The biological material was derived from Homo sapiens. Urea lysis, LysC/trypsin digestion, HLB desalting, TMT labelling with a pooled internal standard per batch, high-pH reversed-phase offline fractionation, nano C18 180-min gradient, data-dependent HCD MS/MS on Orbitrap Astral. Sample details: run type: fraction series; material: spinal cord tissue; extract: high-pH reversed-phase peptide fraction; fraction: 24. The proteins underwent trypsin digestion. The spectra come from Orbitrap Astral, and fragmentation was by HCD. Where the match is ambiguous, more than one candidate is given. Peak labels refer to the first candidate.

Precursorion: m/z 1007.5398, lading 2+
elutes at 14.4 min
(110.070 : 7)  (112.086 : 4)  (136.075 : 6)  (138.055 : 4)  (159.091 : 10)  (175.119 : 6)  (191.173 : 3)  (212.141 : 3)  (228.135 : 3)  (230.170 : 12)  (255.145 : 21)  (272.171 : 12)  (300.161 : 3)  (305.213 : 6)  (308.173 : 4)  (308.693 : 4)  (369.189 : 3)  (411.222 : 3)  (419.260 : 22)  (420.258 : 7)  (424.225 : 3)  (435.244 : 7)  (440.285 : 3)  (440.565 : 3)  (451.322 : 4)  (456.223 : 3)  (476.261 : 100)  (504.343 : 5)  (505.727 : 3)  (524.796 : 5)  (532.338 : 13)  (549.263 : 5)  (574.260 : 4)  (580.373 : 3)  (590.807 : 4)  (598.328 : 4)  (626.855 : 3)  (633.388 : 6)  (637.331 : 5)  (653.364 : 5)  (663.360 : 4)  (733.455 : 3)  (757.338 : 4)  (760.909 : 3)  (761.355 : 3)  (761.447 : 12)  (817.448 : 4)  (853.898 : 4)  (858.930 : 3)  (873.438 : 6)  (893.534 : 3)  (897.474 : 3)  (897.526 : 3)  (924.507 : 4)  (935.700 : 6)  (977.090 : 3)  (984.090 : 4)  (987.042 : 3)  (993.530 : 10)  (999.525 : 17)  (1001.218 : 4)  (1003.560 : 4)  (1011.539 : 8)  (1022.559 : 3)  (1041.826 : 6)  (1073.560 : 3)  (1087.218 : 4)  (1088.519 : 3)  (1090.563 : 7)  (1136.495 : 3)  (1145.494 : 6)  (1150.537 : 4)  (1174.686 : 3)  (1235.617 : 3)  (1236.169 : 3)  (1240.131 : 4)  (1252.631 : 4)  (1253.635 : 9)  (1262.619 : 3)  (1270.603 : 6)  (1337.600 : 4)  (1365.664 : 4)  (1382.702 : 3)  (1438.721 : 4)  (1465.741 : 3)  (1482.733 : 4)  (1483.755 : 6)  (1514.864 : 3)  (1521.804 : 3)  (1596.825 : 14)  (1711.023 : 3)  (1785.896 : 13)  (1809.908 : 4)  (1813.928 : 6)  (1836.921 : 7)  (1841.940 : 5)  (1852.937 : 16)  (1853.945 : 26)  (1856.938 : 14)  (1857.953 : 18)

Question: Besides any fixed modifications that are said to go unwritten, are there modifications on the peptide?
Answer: Yes, namely a TMTpro tag on the N-terminus.

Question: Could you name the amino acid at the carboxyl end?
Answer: Arginine [R].

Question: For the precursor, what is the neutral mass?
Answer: 2013.065 Da, where the mass equals 2 times (m/z − 1.00728).

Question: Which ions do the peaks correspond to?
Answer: 175.119 is y1, 272.171 is y2, 476.261 is y4, 817.448 is y7, 1090.563 is y9, 1253.635 is y10, 1482.733 is y12, 419.260 is b1, 532.338 is b2, 633.388 is b3, 761.447 is b4, 924.507 is b5, 1011.539 is b6, 255.145 is y2-17, 574.260 is y5-17, 1235.617 is y10-18, 993.530 is b6-18, 504.343 is a2, 733.455 is a4, 112.086 is immonium R-17, 136.075 is immonium Y, 159.091 is immonium W, 305.213 is cleaved tag

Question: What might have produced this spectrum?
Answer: [TMTpro]-NLTQYSWLLDGFPR, near certain

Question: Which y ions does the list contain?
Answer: y1, y2, y4, y7, y9, y10 and y12.

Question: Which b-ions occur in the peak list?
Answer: b1, b2, b3, b4, b5 and b6.